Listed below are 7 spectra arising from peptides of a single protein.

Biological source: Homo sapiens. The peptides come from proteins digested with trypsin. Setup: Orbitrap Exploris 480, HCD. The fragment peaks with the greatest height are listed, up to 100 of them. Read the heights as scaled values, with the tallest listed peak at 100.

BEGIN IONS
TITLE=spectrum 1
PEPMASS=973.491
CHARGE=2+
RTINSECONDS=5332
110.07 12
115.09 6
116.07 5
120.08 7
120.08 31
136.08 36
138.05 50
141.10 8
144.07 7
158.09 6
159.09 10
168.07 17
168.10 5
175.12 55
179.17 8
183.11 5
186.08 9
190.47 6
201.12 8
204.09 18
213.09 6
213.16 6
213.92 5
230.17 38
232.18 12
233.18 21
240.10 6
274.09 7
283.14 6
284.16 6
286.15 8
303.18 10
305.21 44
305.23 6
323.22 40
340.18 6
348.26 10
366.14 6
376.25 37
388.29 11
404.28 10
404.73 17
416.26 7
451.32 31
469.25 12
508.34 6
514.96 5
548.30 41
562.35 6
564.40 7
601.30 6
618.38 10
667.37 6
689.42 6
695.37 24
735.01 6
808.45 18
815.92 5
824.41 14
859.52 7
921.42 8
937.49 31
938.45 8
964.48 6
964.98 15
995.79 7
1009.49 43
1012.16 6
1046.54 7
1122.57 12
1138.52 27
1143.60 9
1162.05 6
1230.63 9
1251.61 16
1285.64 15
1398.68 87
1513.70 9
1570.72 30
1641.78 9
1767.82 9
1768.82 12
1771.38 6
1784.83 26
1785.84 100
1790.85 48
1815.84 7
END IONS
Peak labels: 120.08 (F immonium), 136.08 (Y immonium), 158.09 (y(1)-17), 175.12 (y(1)), 286.15 (y(2)-17), 303.18 (y(2)), 305.21 (whole tag), 348.26 (a(1)), 376.25 (b(1)), 416.26 (y(3)), 548.30 (b(3)), 667.37 (a(4)), 695.37 (b(4)), 808.45 (b(5)), 824.41 (y(6)), 921.42 (y(7)-17), 937.49 (b(6)), 938.45 (y(7)), 964.48 (precursor-18^2), 964.98 (precursor-17^2), 1009.49 (y(8)), 1122.57 (b(8)), 1138.52 (y(9)), 1251.61 (y(10)), 1285.64 (b(9)), 1398.68 (y(11)), 1513.70 (y(12)), 1570.72 (y(13))
Putative peptide: (+304.21)-AGDFLEANYMNLQR 99%

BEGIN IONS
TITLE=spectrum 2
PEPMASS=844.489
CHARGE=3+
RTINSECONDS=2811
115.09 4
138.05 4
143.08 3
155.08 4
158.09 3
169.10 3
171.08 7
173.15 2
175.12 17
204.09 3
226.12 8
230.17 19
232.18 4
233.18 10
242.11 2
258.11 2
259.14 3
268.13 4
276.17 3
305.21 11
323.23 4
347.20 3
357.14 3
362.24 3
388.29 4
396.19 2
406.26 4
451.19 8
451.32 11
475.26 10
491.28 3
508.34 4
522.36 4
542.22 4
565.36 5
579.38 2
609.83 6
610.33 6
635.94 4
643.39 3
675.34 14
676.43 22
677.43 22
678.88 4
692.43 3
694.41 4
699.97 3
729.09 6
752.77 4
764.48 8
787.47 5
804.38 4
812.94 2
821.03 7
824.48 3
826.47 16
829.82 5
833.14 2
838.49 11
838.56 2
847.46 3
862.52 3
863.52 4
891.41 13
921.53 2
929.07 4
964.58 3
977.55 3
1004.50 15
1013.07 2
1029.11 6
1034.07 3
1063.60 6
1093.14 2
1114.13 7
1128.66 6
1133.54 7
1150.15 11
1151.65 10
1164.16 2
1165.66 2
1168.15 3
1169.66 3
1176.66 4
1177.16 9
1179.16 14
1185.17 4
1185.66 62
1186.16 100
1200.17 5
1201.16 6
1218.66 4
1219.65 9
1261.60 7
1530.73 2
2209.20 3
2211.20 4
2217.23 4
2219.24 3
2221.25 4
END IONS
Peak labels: 158.09 (y(1)-17), 175.12 (y(1)), 259.14 (y(2)-17), 276.17 (y(2)), 305.21 (whole tag), 347.20 (y(3)), 406.26 (b(1)), 475.26 (y(4)), 635.94 (b(3)^2), 675.34 (y(6)), 699.97 (b(4)^2), 764.48 (b(5)^2), 804.38 (y(7)), 821.03 (b(6)^2), 838.49 (precursor-18^3), 838.56 (b(2)), 847.46 (y(12)^2), 891.41 (y(8)), 929.07 (b(8)^2), 964.58 (b(9)^2), 1004.50 (y(9)), 1029.11 (b(10)^2), 1063.60 (y(13)^2), 1093.14 (b(11)^2), 1128.66 (b(12)^2), 1133.54 (y(10)), 1179.16 (b(13)^2), 1261.60 (y(11))
Putative peptide: (+304.21)-TK(+304.21)K(+304.21)QELSEAEQATR 99%

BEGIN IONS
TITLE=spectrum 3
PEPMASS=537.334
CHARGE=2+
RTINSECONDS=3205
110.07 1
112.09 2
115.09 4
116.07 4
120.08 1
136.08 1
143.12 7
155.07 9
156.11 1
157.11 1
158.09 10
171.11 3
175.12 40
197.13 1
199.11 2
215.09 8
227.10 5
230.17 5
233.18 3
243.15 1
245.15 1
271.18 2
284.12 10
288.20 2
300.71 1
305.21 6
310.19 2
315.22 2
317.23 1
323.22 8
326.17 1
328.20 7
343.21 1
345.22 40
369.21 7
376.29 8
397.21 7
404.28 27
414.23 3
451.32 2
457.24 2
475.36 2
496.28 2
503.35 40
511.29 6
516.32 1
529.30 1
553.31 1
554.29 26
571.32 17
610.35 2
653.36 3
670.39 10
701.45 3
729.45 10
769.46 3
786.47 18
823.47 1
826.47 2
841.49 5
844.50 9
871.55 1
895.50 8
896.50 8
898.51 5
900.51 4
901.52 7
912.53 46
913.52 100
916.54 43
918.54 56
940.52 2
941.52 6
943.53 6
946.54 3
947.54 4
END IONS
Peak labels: 112.09 (R-17 immonium), 157.11 (y(1)-18), 158.09 (y(1)-17), 175.12 (y(1)), 271.18 (y(2)-17), 284.12 (PEG internal), 288.20 (y(2)), 305.21 (whole tag), 326.17 (VPE internal), 328.20 (y(3)-17), 345.22 (y(3)), 376.29 (a(1)), 397.21 (PEGI internal), 404.28 (b(1)), 457.24 (y(4)-17), 475.36 (a(2)), 503.35 (b(2)), 553.31 (y(5)-18), 554.29 (y(5)-17), 571.32 (y(5)), 653.36 (y(6)-17), 670.39 (y(6)), 701.45 (a(4)), 729.45 (b(4)), 786.47 (b(5))
Putative peptide: (+304.21)-VVPEGIR 98%

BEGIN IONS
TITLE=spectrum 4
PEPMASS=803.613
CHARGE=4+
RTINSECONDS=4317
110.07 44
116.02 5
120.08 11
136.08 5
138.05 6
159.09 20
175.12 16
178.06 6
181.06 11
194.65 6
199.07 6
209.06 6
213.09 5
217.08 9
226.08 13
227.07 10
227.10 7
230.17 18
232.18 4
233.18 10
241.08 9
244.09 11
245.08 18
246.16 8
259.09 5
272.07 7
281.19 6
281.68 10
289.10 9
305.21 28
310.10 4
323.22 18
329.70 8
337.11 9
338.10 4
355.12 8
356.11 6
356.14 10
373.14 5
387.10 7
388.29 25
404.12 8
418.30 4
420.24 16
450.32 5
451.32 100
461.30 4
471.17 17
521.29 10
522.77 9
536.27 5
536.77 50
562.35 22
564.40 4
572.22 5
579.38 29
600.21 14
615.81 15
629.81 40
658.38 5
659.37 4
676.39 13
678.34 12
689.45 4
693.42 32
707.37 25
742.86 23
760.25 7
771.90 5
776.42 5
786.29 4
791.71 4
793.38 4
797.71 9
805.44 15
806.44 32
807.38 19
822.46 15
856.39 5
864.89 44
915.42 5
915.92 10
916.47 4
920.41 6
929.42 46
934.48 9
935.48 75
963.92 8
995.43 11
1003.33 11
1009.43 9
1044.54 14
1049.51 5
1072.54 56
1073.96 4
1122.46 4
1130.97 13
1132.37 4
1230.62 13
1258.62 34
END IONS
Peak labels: 110.07 (H immonium), 159.09 (W immonium), 217.08 (ED-28 internal), 227.07 (ED-18 internal), 227.10 (PE internal), 241.08 (EE-18 internal), 244.09 (QD internal), 245.08 (ED internal), 259.09 (EE internal), 281.68 (y(2)-17^2), 289.10 (C(+57.02)Q internal), 305.21 (whole tag), 355.12 (QDE-18 internal), 356.14 (PEE internal), 373.14 (QDE internal), 404.12 (C(+57.02)QD internal), 420.24 (b(1)), 451.32 (y(1)), 471.17 (PEED internal), 521.29 (b(2)), 536.77 (b(6)^2), 562.35 (y(2)-17), 579.38 (y(2)), 600.21 (PEEDE internal), 629.81 (b(7)^2), 676.39 (y(3)-17), 678.34 (b(8)^2), 693.42 (y(3)), 707.37 (b(3)), 742.86 (b(9)^2), 760.25 (PEEDEC(+57.02) internal), 805.44 (y(4)-17), 806.44 (b(4)), 807.38 (b(10)^2), 822.46 (y(4)), 864.89 (b(11)^2), 920.41 (b(12)-18^2), 929.42 (b(12)^2), 934.48 (y(5)-17), 935.48 (b(5)), 1009.43 (b(13)^2), 1044.54 (a(6)), 1049.51 (y(6)-17), 1072.54 (b(6)), 1122.46 (b(15)-17^2), 1130.97 (b(15)^2), 1230.62 (a(7)), 1258.62 (b(7))
Putative peptide: (+304.21)-DTWVEHWPEEDEC(+57.02)QDEENQK(+304.21) 99%

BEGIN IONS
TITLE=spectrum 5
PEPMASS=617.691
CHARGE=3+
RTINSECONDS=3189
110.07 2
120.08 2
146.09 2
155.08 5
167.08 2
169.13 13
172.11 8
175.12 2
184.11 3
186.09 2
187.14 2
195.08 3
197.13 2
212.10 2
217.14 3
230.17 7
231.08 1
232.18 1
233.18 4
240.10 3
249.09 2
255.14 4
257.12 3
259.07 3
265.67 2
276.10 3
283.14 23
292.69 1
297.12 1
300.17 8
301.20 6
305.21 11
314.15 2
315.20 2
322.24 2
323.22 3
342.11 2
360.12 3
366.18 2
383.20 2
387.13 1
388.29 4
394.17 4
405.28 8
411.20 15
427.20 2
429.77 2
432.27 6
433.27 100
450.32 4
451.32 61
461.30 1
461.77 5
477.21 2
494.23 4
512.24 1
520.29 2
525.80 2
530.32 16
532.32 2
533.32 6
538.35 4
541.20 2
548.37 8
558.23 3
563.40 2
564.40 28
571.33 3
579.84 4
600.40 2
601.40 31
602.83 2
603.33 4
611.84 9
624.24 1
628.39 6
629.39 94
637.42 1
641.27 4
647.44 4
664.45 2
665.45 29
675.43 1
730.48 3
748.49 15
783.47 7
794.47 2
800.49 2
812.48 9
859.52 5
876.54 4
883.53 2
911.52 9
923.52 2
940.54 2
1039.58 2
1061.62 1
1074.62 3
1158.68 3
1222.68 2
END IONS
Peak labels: 155.08 (PG internal), 169.13 (PV-28 internal), 186.09 (GQ internal), 197.13 (PV internal), 231.08 (M(+15.99)T-18 internal), 249.09 (M(+15.99)T internal), 257.12 (QQ internal), 276.10 (QM(+15.99) internal), 283.14 (PGQ internal), 305.21 (whole tag), 314.15 (GQQ internal), 405.28 (a(1)), 411.20 (PGQQ internal), 433.27 (b(1)), 451.32 (y(1)), 461.77 (y(5)-18^2), 525.80 (y(6)-18^2), 530.32 (b(2)), 558.23 (PGQQM(+15.99) internal), 564.40 (y(2)), 579.84 (y(8)-64^2), 601.40 (a(3)), 602.83 (y(8)-18^2), 603.33 (y(8)-17^2), 611.84 (y(8)^2), 629.39 (b(3)), 647.44 (y(3)-18), 665.45 (y(3)), 748.49 (y(4)-64), 783.47 (b(5)), 794.47 (y(4)-18), 812.48 (y(4)), 876.54 (y(5)-64), 883.53 (a(6)), 911.52 (b(6)), 923.52 (y(5)-17), 940.54 (y(5)), 1039.58 (b(7)), 1061.62 (y(7)-64), 1158.68 (y(8)-64), 1222.68 (y(8))
Putative peptide: (+304.21)-QPVPGQQM(+15.99)TLK(+304.21) 99%

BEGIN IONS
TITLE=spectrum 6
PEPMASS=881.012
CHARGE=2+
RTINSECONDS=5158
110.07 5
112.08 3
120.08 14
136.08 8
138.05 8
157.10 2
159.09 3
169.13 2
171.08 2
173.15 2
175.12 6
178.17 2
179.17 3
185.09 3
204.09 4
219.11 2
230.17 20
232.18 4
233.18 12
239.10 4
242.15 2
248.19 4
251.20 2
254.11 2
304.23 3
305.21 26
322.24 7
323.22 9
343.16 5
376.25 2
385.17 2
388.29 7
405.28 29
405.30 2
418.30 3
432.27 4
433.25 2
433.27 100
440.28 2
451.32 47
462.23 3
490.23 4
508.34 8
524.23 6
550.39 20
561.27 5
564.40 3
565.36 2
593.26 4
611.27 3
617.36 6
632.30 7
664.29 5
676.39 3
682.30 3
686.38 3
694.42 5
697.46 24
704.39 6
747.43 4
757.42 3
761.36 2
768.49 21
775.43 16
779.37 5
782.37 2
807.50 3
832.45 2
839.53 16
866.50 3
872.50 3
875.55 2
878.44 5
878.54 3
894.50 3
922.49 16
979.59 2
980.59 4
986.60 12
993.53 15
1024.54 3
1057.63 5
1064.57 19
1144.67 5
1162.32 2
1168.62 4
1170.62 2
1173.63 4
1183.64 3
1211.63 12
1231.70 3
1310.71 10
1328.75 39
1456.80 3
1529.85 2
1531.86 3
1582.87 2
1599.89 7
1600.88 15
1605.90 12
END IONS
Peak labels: 120.08 (F immonium), 157.10 (PS-28 internal), 185.09 (PS internal), 219.11 (AF internal), 305.21 (whole tag), 343.16 (PSSA internal), 405.28 (a(1)), 433.27 (b(1)), 451.32 (y(1)), 490.23 (PSSAF internal), 550.39 (y(2)), 561.27 (PSSAFA internal), 617.36 (b(3)), 676.39 (a(4)), 686.38 (b(4)-18), 697.46 (y(3)), 704.39 (b(4)), 747.43 (a(5)), 757.42 (b(5)-18), 768.49 (y(4)), 775.43 (b(5)), 839.53 (y(5)), 872.50 (precursor-17^2), 894.50 (a(6)), 922.49 (b(6)), 986.60 (y(6)), 993.53 (b(7)), 1057.63 (y(7)), 1064.57 (b(8)), 1144.67 (y(8)), 1183.64 (a(9)), 1211.63 (b(9)), 1231.70 (y(9)), 1310.71 (b(10)), 1328.75 (y(10))
Putative peptide: (+304.21)-QPSSAFAAFVK(+304.21) 99%

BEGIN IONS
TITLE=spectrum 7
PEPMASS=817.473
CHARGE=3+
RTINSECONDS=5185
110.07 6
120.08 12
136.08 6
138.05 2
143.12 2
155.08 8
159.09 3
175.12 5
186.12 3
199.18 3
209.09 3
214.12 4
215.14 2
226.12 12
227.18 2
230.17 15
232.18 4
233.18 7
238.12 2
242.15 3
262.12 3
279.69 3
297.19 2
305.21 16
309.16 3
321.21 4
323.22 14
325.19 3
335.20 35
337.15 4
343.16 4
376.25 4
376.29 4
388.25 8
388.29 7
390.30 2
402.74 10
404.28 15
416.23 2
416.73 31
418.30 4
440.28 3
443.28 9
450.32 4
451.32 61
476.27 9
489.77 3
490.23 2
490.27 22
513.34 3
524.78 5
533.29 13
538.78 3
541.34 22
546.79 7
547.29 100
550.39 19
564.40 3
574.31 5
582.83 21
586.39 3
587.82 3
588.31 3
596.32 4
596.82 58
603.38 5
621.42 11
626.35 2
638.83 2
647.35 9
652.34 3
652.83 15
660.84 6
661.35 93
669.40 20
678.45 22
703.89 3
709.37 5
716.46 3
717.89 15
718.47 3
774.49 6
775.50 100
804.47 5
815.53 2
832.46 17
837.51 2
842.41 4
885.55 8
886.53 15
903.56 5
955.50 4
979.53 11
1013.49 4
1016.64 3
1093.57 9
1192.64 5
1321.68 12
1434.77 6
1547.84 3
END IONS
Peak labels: 110.07 (H immonium), 120.08 (F immonium), 136.08 (Y immonium), 155.08 (PG internal), 186.12 (NV-28 internal), 199.18 (LI-28 internal), 214.12 (NV internal), 226.12 (QP internal), 227.18 (LI internal), 242.15 (IQ internal), 262.12 (FN internal), 305.21 (whole tag), 325.19 (PGAV internal), 335.20 (b(3)^2), 343.16 (NVE internal), 376.29 (a(1)), 388.25 (y(5)^2), 404.28 (b(1)), 416.73 (b(4)^2), 451.32 (y(1)), 490.23 (FNVE internal), 490.27 (b(5)^2), 513.34 (a(2)), 538.78 (b(6)-17^2), 541.34 (b(2)), 547.29 (b(6)^2), 550.39 (y(2)), 587.82 (b(7)-18^2), 588.31 (b(7)-17^2), 596.82 (b(7)^2), 621.42 (y(3)), 652.34 (b(8)-18^2), 652.83 (b(8)-17^2), 661.35 (b(8)^2), 669.40 (b(3)), 678.45 (y(4)), 709.37 (b(9)-17^2), 717.89 (b(9)^2), 775.50 (y(5)), 804.47 (a(4)), 832.46 (b(4)), 886.53 (y(6)-17), 903.56 (y(6)), 979.53 (b(5)), 1016.64 (y(7)), 1093.57 (b(6)), 1192.64 (b(7)), 1321.68 (b(8)), 1434.77 (b(9)), 1547.84 (b(10))
Putative peptide: (+304.21)-VHQYFNVELIQPGAVK(+304.21) 99%

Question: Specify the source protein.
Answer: Complement C3 (C3, P01024).